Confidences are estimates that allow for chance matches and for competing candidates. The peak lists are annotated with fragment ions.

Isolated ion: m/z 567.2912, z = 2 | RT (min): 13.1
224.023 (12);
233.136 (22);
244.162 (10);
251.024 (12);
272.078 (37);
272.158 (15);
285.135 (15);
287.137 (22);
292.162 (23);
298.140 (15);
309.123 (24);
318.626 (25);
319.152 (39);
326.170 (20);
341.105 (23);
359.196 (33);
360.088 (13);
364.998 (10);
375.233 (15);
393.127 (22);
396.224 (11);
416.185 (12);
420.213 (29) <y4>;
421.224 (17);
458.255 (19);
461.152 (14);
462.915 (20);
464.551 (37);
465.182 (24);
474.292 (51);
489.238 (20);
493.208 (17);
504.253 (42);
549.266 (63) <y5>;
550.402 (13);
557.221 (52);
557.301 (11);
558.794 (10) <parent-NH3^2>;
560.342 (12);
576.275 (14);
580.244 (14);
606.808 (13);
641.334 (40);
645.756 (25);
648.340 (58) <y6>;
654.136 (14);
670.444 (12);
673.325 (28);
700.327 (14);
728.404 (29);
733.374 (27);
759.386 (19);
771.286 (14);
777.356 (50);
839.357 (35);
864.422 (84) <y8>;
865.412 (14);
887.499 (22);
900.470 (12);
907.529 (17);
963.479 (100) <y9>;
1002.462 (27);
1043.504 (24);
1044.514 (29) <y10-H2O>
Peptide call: AVVSEVESASR [0.99]
PTMs: none; Theoretical neutral mass: 1132.5724 Da; Mass error: -4.0 ppm; Matched intensity: 23%; Backbone bonds with an ion: 5 of 10; Observed mass: 1132.568 Da; Residues whose order the peaks leave open: A1-V2, S4-E5, S8-R11

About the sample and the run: The sample analysed here came from Triticum aestivum. Sample conditions: strain: Kazanskaya Yubileinaya; material: root tips; extract: water-soluble proteins, in-gel trypsin digest of excised gel band. The digestion used trypsin. For these measurements the instrument was timsTOF Pro 2.